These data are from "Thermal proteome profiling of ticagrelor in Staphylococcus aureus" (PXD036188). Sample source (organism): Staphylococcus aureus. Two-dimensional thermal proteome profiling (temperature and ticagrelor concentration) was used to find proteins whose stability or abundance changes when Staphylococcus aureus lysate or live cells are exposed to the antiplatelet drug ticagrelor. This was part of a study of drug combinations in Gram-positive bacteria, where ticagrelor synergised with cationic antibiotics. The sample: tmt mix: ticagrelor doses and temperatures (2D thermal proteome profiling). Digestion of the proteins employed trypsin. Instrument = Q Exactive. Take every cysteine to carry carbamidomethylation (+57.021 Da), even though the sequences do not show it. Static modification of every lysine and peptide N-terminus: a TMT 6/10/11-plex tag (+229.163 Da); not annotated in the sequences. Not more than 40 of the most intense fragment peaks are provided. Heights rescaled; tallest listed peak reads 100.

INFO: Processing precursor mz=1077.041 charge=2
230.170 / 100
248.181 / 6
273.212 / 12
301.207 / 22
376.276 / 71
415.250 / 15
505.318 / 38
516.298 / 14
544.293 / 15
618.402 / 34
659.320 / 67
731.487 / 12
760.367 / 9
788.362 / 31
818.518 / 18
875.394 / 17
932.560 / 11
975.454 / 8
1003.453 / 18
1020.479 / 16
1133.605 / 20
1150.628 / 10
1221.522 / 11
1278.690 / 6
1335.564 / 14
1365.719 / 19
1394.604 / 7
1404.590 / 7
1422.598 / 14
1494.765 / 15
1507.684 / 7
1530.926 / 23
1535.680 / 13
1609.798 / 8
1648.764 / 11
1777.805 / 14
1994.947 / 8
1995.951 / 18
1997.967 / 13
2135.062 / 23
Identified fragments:
376.276: y1
505.318: y2
618.402: y3
731.487: y4
818.518: y5
932.560: y6
1150.628: y7
1278.690: y8
1365.719: y9
1494.765: y10
1609.798: y11
301.207: b1
415.250: b2
544.293: b3
659.320: b4
788.362: b5
875.394: b6
1003.453: b7
1221.522: b8
1335.564: b9
1422.598: b10
1535.680: b11
1648.764: b12
1777.805: b13
1133.605: y7-NH3
1404.590: b10-H2O
273.212: a1
516.298: a3
760.367: a5
975.454: a7
1394.604: a10
1507.684: a11
230.170: intact tag
First choice: ANEDESQW(+31.99)NSLLEK
Conf.: fairly confident, 90%
Alternatives: n/a
Modified residues: dioxidation on W8
Chemical formula: C86[13C]8H147N21[15N]2O34
Monoisotopic mass: 2152.0690 Da
Matched intensity: 87%
Backbone bonds with an ion: 13 of 13
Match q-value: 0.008
From protein: Transketolase (tkt, P66962)
Organism: Staphylococcus aureus
Residues whose order the peaks leave open: none